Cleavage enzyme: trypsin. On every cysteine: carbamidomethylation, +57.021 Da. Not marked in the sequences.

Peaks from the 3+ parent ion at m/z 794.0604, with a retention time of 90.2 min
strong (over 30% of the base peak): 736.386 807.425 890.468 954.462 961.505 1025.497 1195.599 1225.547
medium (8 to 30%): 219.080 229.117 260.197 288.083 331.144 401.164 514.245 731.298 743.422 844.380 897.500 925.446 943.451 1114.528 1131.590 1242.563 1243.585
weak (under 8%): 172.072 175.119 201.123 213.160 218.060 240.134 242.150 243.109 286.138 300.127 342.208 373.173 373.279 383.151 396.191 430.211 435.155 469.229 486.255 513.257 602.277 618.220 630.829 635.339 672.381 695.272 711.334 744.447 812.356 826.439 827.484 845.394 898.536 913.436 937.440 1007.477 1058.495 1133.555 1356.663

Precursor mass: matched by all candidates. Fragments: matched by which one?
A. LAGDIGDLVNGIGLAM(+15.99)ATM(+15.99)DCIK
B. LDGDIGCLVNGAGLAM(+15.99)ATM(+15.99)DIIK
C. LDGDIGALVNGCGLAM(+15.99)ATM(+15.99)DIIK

B

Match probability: 99%
Assigned peaks:
807.425,y7
1025.497,y9
954.462,y8
736.386,y6
1225.547,b13-NH3
1195.599,y11
401.164,b4
943.451,b9
229.117,b2
1242.563,b13
731.298,b7
743.422,y7-CH4SO
1114.528,b11
260.197,y2
331.144,int(IGC)
844.380,b8
219.080,int(AM(+15.99))
925.446,b9-H2O
514.245,b5
288.083,int(DGD)
201.123,a2
218.060,int(GC)
373.279,y3
486.255,a5
383.151,b4-H2O
635.339,y5
172.072,int(NG)
300.127,int(NGAG)
1007.477,y9-H2O
937.440,y8-NH3
513.257,y9^2
435.155,int(ATM(+15.99)D)
373.173,a4
430.211,int(GCLV)
243.109,int(NGA)
213.160,int(LV)
242.150,int(AGL)
286.138,b3